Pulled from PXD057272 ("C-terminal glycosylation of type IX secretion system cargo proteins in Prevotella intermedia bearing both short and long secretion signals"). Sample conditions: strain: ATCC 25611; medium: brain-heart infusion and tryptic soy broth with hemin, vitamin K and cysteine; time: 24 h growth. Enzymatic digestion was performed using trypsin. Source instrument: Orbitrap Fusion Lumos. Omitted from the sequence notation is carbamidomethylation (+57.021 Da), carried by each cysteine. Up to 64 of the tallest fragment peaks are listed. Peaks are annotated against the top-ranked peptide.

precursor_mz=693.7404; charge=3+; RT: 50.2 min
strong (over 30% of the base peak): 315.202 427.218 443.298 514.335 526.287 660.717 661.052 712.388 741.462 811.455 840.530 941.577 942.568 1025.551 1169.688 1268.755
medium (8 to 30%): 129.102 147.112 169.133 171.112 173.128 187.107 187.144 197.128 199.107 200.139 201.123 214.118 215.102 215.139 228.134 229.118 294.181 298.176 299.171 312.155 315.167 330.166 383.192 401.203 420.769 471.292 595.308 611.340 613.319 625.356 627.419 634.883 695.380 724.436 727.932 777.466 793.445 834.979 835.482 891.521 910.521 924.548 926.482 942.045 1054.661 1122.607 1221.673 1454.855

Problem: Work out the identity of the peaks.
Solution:
- y1 +K, 147.11
- y3 +PA, 315.20
- y4 +K, 443.30
- y5 +A, 514.34
- y6 +L, 627.42
- y7 +N, 741.46
- y8 +V, 840.53
- y8(2+), 420.77
- y9 +T, 941.58
- y9(2+), 471.29
- y10 +L, 1054.66
- y11 +D, 1169.69
- y12 +V, 1268.76
- y12(2+), 634.88
- y14 +SV, 1454.86
- y14(2+), 727.93
- y15(2+) +V, 777.47
- y16(2+) +D, 834.98
- y17(2+) +L, 891.52
- y18(2+) +T, 942.05
- y19(3+) +P, 660.72
- b2 +VP, 197.13
- b3 +T, 298.18
- b5 +LD, 526.29
- b6 +V, 625.36
- b7 +S, 712.39
- b8 +V, 811.46
- b9 +V, 910.52
- b10 +D, 1025.55
- y1-H2O, 129.10
- y2-H2O, 200.14
- y2-NH3, 201.12
- y7-NH3, 724.44
- y9-NH3, 924.55
- b8-H2O, 793.45
- b12-H2O, 1221.67
- a2, 169.13
- int(PT-CO), 171.11
- int(VS), 187.11
- int(TL-CO), 187.14
- int(PT), 199.11
- int(VN), 214.12
- int(DV), 215.10
- int(TL), 215.14
- int(NL), 228.13
- int(LD), 229.12
- int(NLA), 299.17
- int(TLD-H2O), 312.16
- int(TVN), 315.17
- int(TLD), 330.17
- int(DVSV), 401.20
- int(PTLD), 427.22
- int(PTLDVS), 613.32
- y19(3+)+i, 661.05
- y16(2+)+i, 835.48

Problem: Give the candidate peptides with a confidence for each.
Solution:
#1 VPTLDVSVVDLTVNLAKPAK [0.90]
#2 PVTLDVSVVDLTVNLAKPAK [0.05]
Two adjacent residues could be the other way round.